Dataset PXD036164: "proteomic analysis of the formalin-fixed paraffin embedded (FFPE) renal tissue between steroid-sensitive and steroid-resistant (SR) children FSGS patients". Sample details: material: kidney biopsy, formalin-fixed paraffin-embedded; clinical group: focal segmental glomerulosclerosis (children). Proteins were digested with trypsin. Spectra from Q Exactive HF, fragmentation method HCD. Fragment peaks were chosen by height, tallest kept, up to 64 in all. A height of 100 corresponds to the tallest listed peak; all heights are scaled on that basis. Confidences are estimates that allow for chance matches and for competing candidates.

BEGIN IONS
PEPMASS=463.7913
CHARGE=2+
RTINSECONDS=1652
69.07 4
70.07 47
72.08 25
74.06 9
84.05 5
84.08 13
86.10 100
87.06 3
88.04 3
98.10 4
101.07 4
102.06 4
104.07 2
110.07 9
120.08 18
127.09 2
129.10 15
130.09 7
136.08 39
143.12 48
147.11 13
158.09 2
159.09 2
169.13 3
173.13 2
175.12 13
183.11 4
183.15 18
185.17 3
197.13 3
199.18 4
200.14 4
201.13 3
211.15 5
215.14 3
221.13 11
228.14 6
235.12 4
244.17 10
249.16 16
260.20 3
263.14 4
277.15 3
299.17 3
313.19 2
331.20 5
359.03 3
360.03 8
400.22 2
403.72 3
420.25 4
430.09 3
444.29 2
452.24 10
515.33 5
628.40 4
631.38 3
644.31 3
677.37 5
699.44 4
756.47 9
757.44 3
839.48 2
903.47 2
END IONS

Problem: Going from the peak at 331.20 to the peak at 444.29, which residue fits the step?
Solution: Spacing 113.09 -> leucine or isoleucine (L/I), residue mass 113.08.

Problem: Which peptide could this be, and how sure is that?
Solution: [+57.0215]-LGALALSPK
Confidence: very likely
Not ruled out: -

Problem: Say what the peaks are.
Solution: 70.07 is immonium P, 84.08 is immonium K-NH3, 86.10 is immonium L/I, 129.10 is y1-H2O, 130.09 is y1-NH3, 143.12 is a1, 147.11 is y1, 173.13 is internal-LS-CO, 183.11 is internal-LS-H2O, 200.14 is a2, 201.13 is internal-LS, 228.14 is b2, 244.17 is y2, 249.16 is y5-H2O++, 299.17 is b3, 313.19 is y3-H2O, 331.20 is y3, 444.29 is y4, 515.33 is y5, 628.40 is y6, 699.44 is y7, 756.47 is y8